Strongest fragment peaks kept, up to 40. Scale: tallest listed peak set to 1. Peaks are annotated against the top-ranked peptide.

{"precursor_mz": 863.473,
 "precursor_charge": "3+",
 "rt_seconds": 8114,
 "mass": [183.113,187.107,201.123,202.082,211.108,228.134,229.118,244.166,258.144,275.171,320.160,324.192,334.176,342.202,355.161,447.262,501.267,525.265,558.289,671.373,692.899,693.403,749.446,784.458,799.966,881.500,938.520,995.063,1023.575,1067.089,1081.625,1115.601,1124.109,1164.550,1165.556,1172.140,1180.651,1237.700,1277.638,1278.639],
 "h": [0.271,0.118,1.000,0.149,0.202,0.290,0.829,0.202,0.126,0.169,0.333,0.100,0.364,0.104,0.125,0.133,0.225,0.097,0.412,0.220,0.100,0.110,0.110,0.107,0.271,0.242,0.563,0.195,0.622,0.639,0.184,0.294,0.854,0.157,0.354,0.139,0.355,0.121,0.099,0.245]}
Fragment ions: 275.171 [y2 +QK]; 501.267 [y4 +PE]; 558.289 [y5 +G]; 671.373 [y6 +L]; 784.458 [y7 +I]; 1081.625 [y10 +PSI]; 692.899 [y12++ +FR]; 749.446 [y13++ +I]; 799.966 [y14++ +T]; 881.500 [y15++ +Y]; 938.520 [y16++ +N]; 995.063 [y17++ +L]; 1023.575 [y18++ +G]; 1067.089 [y19++ +S]; 1124.109 [y20++ +N]; 1180.651 [y21++ +I]; 229.118 [b2 +EV]; 342.202 [b3 +I]; 258.144 [y2-NH3]; 1115.601 [y20-NH3++]; 1172.140 [y21-NH3++]; 211.108 [b2-H2O]; 324.192 [b3-H2O]; 525.265 [b5-H2O]; 201.123 [a2]; 202.082 [internal-NS]; 228.134 [internal-IN]; 355.161 [internal-PEQ]; 693.403 [y12++ iso1]
Peptide call: EVINSGLNYTIFRPSIILGPEQK (very strong)
Chemical formula: C118H190N30O35; Monoisotopic mass: 2587.4010 Da; Matched intensity: 79%; Backbone bonds with an ion: 16 of 22; Protein: NADH dehydrogenase (Ubiquinone) (nueM, O66532); Location: 136-158; Organism: Aquifex aeolicus; Order not fixed by the main ion series: E1-V2, F12-R13, P14-I16, P20-E21, Q22-K23
Probable co-eluting peptide: SVFIIGDNAGEIVFDK [z=2] - 187.107 [b2]; 334.176 [b3]; 447.262 [b4]; 1164.550 [y11]; 1277.638 [y12]

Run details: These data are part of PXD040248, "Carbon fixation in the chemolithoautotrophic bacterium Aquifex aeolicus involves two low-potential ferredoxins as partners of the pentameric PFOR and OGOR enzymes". The sample was taken from Aquifex aeolicus. Recorded for this sample: strain: VF5; material: cells; medium: SME mineral medium with thiosulfate under H2/CO2; time: late exponential phase; extract: total protein extract (5% SDS), S-Trap digestion. Cleaved with trypsin. The spectra come from Q Exactive, and fragmentation was by HCD.